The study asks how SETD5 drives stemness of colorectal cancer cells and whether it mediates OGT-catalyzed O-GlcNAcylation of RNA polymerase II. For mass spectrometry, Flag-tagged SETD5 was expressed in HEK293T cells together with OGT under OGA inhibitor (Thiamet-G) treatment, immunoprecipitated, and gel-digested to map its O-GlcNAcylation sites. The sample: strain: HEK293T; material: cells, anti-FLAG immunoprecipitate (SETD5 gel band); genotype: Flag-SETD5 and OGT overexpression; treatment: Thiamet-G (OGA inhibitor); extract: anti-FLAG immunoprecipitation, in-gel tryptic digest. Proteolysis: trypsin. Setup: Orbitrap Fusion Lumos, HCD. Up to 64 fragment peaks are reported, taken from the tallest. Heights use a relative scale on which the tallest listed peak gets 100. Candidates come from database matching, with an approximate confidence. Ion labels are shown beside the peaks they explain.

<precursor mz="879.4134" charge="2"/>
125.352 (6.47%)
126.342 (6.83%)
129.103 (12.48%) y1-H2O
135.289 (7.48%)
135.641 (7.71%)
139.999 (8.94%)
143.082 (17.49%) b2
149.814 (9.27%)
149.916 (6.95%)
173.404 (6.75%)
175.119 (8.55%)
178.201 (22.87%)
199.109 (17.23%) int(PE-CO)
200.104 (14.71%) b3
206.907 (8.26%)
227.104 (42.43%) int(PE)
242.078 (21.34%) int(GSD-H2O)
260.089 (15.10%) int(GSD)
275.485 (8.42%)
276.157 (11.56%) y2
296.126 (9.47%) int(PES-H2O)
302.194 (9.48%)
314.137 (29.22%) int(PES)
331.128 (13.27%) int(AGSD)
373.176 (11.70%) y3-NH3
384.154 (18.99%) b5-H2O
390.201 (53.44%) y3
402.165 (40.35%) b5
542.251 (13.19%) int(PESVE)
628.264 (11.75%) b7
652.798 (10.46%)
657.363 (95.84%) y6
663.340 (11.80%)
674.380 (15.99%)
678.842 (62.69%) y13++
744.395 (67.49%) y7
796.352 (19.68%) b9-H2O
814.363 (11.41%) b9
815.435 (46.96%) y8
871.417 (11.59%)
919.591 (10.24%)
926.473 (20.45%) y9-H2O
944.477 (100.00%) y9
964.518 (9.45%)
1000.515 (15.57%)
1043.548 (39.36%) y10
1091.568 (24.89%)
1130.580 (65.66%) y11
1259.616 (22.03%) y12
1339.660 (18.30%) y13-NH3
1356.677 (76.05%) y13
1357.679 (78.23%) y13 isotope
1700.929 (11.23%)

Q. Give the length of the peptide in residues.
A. Its length is 18 residues.

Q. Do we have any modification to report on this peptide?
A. Negative.

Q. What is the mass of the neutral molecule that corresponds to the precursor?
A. Evaluating 2 × (m/z − 1.00728) gives 1756.812 Da.

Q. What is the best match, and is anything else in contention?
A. AAGSDPESVEASPAVNEK (0.99)

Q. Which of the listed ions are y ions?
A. y2, y3, y6, y7, y8, y9, y10, y11, y12 and y13.

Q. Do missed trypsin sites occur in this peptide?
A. No missed sites.

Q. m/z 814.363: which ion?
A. What appears at m/z 814.363 is b9, namely the first 9 residues (AAGSDPESV), charge 1+.